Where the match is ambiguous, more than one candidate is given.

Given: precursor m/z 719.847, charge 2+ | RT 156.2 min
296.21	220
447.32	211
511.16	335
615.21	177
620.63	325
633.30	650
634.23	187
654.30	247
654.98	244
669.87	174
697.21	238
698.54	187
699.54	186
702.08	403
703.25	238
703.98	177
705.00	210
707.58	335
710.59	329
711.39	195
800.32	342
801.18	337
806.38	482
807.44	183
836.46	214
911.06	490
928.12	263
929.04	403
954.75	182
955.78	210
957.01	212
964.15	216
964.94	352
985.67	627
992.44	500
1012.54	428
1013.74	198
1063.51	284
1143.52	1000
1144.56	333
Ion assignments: 447.32 = y4; 633.30 = y5 +W; 1143.52 = y10; 296.21 = b3 +[-17.0265]-QLA; 806.38 = b8; 992.44 = b9 +W; 1063.51 = b10 +A; 615.21 = y5-H2O; 710.59 = p-H2O 2+; 634.23 = y5 iso1; 807.44 = b8 iso1; 1144.56 = y10 iso1
Call: [-17.0265]-QLAPGQEVWADEL, 90%
Mods: cyclisation to pyroglutamate on the N-terminus; Chemical formula: C65H95N15O22; Bonds covered: 4 of 12; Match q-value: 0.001; Protein match: IgGFc-binding protein (FCGBP, Q9Y6R7); Taxon: Homo sapiens; Measured neutral mass: 1437.679 Da

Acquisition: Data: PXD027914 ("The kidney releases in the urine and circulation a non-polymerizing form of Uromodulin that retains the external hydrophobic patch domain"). The sample originates from Homo sapiens. Sample conditions: method: Orbitrap Fusion Lumos, chymotrypsin digest, CID. The protease used was chymotrypsin. Note that fragmentation was by CID. Fragment m/z values are accurate only to about 0.5.